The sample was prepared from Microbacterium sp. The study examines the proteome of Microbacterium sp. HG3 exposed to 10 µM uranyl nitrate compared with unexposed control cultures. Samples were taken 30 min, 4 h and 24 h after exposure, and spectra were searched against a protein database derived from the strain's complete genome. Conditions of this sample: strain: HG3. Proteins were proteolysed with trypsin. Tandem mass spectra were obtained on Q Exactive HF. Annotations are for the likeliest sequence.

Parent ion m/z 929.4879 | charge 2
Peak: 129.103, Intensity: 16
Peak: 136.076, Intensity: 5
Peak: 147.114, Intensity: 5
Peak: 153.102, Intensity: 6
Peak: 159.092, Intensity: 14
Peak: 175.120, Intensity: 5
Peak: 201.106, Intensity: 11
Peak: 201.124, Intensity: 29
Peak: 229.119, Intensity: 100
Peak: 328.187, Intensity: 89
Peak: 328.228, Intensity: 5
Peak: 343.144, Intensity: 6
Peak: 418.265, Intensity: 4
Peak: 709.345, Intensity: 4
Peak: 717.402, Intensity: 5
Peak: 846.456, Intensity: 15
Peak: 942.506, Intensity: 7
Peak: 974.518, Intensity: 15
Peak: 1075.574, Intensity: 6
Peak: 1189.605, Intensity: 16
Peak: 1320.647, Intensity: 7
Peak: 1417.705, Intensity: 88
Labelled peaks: [(147.114, "y1"), (418.265, "y4"), (846.456, "y8"), (974.518, "y10"), (1075.574, "y11"), (1189.605, "y12"), (1320.647, "y13"), (1417.705, "y14"), (709.345, "y14 2+"), (229.119, "b2"), (328.187, "b3"), (129.103, "y1-H2O"), (201.124, "a2"), (343.144, "int. PMN")]
Sequence: DLVLPMNTGAEAVETGIK
Reliability: very strong
Modified residues: none
Precursor error: +3.2 ppm
Matched intensity: 87%
Precursor neutral mass: 1856.961 Da